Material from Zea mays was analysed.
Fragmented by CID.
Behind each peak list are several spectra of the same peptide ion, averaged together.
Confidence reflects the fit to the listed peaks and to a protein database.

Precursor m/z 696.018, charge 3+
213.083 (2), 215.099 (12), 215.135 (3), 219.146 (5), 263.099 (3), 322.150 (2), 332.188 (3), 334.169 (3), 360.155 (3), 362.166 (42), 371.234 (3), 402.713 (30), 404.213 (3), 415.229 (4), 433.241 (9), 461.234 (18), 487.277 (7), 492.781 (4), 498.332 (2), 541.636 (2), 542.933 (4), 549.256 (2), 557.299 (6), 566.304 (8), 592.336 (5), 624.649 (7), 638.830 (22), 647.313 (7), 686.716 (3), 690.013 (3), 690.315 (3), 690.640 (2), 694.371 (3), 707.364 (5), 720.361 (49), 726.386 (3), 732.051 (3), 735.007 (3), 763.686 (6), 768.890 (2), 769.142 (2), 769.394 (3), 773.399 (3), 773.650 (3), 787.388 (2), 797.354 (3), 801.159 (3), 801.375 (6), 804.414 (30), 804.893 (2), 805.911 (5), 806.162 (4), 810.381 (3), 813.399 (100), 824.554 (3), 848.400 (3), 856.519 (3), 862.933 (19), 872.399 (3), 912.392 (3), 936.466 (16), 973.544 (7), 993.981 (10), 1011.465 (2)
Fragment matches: 215.099 (b2) | 263.099 (DF internal) | 334.169 (a3) | 362.166 (b3) | 371.234 (y3) | 433.241 (a4) | 461.234 (b4) | 492.781 (y9(2+)) | 557.299 (y10(2+)) | 624.649 (y15(3+)) | 638.830 (y11(2+)) | 647.313 (b5) | 690.013 (precursor-H2O(3+)) | 720.361 (y12(2+)) | 804.893 (y13-NH3(2+)) | 810.381 (b6) | 813.399 (y13(2+)) | 862.933 (y14(2+)) | 936.466 (y15(2+)) | 993.981 (y16(2+))
Rank 1: VDFVWYYEEVATGRPVR
ID confidence: almost certain, 99%
Mods: none; Molecular formula: C98H140N24O27; Calculated mass: 2085.0320 Da; Intensity explained: 62%; Stretches of unproven order: E9-R14, P15-R17